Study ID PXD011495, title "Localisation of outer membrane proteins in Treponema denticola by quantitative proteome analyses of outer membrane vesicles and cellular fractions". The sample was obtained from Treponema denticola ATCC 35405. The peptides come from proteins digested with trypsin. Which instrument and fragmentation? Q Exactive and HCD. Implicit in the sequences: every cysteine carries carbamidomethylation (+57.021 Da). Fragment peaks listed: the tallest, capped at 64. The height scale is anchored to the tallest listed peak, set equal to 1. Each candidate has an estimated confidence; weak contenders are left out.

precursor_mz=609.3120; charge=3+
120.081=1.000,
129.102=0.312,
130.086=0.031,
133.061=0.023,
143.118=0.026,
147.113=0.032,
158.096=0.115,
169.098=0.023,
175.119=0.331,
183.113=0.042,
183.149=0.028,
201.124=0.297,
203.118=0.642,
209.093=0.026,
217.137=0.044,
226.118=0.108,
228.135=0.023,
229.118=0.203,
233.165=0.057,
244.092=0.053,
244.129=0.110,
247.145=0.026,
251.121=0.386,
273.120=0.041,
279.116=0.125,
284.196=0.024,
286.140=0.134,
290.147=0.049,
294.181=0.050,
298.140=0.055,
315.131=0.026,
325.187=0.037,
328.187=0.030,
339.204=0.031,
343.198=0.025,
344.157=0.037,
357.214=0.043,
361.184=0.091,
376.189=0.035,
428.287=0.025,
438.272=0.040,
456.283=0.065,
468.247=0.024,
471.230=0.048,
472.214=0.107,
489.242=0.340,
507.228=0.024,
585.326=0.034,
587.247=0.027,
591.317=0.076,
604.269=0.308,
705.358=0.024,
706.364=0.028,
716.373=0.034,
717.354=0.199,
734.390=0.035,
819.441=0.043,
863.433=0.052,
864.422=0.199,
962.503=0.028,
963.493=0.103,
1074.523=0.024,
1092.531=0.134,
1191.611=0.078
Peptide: FMIDKVEVFLDQADR (0.99)
Mods: none; Elemental formula: C82H128N20O25S; Calculated monoisotopic mass: 1824.9080 Da; Explained intensity: 68%; Backbone bonds with an ion: 12 of 14; Organism: Treponema denticola; Residues the ladder does not order: F1-M2, I3-D4
Peak labels:
- imm F, 120.081
- a2, 251.121
- y4, 489.242
- y1, 175.119
- y5, 604.269
- internal-ID-CO, 201.124
- internal-ID, 229.118
- y6, 717.354
- y7, 864.422
- y9, 1092.531
- b2, 279.116
- internal-DK, 244.129
- y4-NH3, 472.214
- y8, 963.493
- y3, 361.184
- y10, 1191.611
- internal-IDKV, 456.283
- internal-DQ, 244.092
- b7, 863.433
- y2, 290.147
- y4-H2O, 471.230
- internal-IDK, 357.214
- y2-NH3, 273.120
- y3-NH3, 344.157
- b6, 734.390
- internal-EVF, 376.189
- internal-VEV, 328.187
- b8, 962.503
- y5-NH3, 587.247
- internal-DQA, 315.131
- internal-VF, 247.145
- internal-DKV, 343.198
- b4, 507.228
- y9-H2O, 1074.523